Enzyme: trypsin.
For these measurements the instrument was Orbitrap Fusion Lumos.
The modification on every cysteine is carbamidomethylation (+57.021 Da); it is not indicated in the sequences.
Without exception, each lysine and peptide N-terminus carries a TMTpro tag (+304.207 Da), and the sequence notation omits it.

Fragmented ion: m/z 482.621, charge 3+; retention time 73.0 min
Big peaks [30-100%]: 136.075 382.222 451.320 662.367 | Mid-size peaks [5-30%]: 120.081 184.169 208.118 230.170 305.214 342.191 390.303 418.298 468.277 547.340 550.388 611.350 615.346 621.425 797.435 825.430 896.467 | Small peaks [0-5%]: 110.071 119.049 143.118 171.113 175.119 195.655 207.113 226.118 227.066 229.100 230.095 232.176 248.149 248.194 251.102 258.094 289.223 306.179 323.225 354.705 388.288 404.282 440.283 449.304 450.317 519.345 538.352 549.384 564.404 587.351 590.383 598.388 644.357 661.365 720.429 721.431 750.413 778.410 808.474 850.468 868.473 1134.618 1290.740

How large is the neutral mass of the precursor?
1444.841 Da, obtained as 3 × (m/z − 1.00728).

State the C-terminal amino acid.
Lysine, symbol K.

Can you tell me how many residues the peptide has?
Residues: 7.

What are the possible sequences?
IEDYAVK, very high, 98%

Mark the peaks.
451.320 y1, 550.388 y2, 621.425 y3, 418.298 b1, 547.340 b2, 662.367 b3, 825.430 b4, 896.467 b5, 644.357 b3-H2O, 390.303 a1, 519.345 a2, 797.435 a4, 868.473 a5, 143.118 internal-AV-CO, 171.113 internal-AV, 136.075 immonium Y, 305.214 cleaved tag

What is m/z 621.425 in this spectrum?
Peak at m/z 621.425, assigned y3: the last 3 residues (AVK), charge 1+.

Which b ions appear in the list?
b1, b2, b3, b4 and b5.